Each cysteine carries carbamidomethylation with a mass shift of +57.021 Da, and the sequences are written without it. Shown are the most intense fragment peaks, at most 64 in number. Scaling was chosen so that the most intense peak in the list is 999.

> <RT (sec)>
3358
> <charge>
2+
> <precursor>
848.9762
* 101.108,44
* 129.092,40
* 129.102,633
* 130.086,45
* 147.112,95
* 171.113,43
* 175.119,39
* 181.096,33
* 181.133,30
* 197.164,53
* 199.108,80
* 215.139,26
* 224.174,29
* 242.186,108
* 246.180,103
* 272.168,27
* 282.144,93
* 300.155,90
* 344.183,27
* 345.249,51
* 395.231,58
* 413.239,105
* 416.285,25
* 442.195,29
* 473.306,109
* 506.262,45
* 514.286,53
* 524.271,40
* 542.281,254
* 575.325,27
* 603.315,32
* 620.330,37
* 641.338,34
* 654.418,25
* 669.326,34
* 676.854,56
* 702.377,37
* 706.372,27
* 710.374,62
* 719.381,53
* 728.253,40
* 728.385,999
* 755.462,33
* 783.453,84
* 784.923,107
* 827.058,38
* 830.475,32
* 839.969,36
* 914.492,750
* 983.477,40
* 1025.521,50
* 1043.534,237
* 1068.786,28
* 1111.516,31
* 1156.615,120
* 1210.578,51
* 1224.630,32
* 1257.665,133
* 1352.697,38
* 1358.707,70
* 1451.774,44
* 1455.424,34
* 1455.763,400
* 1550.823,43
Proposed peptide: KIPTTLEPTQDGAVVK (confidence 99%)
Mods: none; Theoretical neutral mass: 1695.9407 Da; Mass error: -1.7 ppm; Matched intensity: 86%; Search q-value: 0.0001
Peak annotations:
ion	m/z
a1	101.108
y1-H2O	129.102
y1-NH3	130.086
y1	147.112
internal-AV	171.113
internal-PT-H2O	181.096
internal-PT	199.108
internal-TL	215.139
b2-H2O	224.174
b2	242.186
y2	246.180
internal-PTT-H2O	282.144
internal-PTT	300.155
internal-TLE	344.183
y3	345.249
internal-IPTT	413.239
y4	416.285
internal-PTQD	442.195
y5	473.306
internal-PTTLE	542.281
y12-H2O++	620.330
b12++	641.338
b6	654.418
b13++	676.854
y14-H2O++	719.381
y14++	728.385
a7	755.462
b7	783.453
y15++	784.923
precursor-H2O++	839.969
y9	914.492
y10-H2O	1025.521
y10	1043.534
y11	1156.615
b11	1224.630
y12	1257.665
b13	1352.697
y13	1358.707
b14	1451.774
y14	1455.763
b15	1550.823

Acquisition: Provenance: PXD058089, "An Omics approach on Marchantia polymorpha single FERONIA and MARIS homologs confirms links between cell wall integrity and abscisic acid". The sample was prepared from Marchantia polymorpha. The sample: run type: fraction series; material: thallus with rhizoids; pooled conditions: Tak-1, Tak-2, Mpfer-1, Mpmri-1; extract: strong cation exchange fractionation; fraction: SCX fraction 7. Enzyme used for proteolysis: trypsin. The fragmentation method was HCD, and the measurements were made on Q Exactive Plus.